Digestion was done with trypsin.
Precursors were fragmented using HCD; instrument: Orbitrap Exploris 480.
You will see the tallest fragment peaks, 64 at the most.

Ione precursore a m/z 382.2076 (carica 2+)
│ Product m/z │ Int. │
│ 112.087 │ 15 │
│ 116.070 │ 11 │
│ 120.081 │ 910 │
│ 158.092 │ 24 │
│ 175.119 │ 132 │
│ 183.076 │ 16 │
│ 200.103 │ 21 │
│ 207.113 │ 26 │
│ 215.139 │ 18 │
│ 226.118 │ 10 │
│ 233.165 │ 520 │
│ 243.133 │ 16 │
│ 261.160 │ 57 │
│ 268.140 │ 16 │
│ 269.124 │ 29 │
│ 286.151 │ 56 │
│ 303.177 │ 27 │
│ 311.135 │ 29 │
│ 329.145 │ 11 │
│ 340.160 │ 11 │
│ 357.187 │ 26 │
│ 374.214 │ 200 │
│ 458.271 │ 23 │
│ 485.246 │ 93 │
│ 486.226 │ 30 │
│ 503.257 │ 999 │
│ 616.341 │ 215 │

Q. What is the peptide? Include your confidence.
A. FLEAAGR
Assignment confidence: 99%
Runners-up: none in contention

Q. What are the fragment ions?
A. immonium R-NH3 = 112.087, immonium F = 120.081, y1-NH3+ = 158.092, y1+ = 175.119, int(AAG) = 200.103, int(LE-CO) = 215.139, a2+ = 233.165, int(LE) = 243.133, b2+ = 261.160, y3-NH3+ = 286.151, y3+ = 303.177, int(EAAG) = 329.145, y4-NH3+ = 357.187, y4+ = 374.214, y5-H2O+ = 485.246, y5-NH3+ = 486.226, y5+ = 503.257, y6+ = 616.341